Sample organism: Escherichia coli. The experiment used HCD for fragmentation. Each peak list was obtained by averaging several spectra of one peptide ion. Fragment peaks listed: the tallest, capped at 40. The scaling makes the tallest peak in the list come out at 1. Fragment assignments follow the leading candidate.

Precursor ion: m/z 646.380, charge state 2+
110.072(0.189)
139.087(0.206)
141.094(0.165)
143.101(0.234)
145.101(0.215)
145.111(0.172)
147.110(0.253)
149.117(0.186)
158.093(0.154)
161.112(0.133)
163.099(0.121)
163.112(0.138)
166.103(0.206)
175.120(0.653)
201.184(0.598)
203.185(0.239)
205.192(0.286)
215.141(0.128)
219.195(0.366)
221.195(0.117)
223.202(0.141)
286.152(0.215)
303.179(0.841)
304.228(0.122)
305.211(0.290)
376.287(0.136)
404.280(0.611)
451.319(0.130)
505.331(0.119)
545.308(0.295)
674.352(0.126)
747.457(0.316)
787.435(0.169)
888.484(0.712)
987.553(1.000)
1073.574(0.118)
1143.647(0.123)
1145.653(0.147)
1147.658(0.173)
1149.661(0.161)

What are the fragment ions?
158.093 [y1-NH3], 175.120 [y1], 215.141 [int TL], 286.152 [y2-NH3], 303.179 [y2], 305.211 [intact tag], 376.287 [a1], 404.280 [b1], 505.331 [b2], 545.308 [y4], 674.352 [y5], 747.457 [b4], 787.435 [y6], 888.484 [y7]

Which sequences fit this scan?
(itraq8)-VTLEIEQR 99%

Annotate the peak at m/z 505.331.
m/z 505.331 is assigned as b2, that is, the first 2 residues (VT), charge 1+.

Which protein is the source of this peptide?
Intermembrane phospholipid transport system binding protein MlaD (mlaD, P64604), residues 82 to 89.

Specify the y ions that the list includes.
y1, y2, y4, y5, y6 and y7.